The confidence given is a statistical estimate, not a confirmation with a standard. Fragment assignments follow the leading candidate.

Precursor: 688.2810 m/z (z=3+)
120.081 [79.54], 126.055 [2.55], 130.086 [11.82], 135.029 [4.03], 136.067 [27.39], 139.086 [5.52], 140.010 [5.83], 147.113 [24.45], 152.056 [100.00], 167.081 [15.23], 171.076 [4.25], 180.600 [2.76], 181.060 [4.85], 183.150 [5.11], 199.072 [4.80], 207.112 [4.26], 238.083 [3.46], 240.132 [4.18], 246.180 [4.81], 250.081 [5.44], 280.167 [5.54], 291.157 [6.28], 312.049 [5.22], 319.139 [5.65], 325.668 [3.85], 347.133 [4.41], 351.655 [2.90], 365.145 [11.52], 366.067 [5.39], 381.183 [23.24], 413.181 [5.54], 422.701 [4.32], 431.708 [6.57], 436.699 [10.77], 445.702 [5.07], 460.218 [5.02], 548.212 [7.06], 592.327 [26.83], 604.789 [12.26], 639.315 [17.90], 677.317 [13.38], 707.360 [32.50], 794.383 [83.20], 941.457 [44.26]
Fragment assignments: 147.113 y1 +K, 246.180 y2 +V, 592.327 y6, 707.360 y7 +D, 794.383 y8 +S, 941.457 y9 +F, 130.086 y1-NH3, 604.789 y12-H3PO4^2, 199.072 b2-H2O, 366.067 b3-H2O, 120.081 immonium F
What it could be:
  ESS(+79.97)PLYS(+79.97)PTFSDSTSAVK (toss-up)
  ES(+79.97)SPLYS(+79.97)PTFSDSTSAVK (long shot)
The site of the modification is ambiguous.
Protein's organism: Homo sapiens | Observed mass: 2061.821 Da

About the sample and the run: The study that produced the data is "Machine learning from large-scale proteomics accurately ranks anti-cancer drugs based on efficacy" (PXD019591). The sample is from Homo sapiens. Proteomic and phosphoproteomic profiling of a panel of AML, esophageal and hepatocellular carcinoma cell lines, each grown in three independent cultures, to train a machine learning model that ranks anti-cancer drugs by efficacy. Runs are basal profiles without drug treatment. Conditions of this sample: material: cancer cell line. For digestion, trypsin was used. Which instrument? Q Exactive Plus.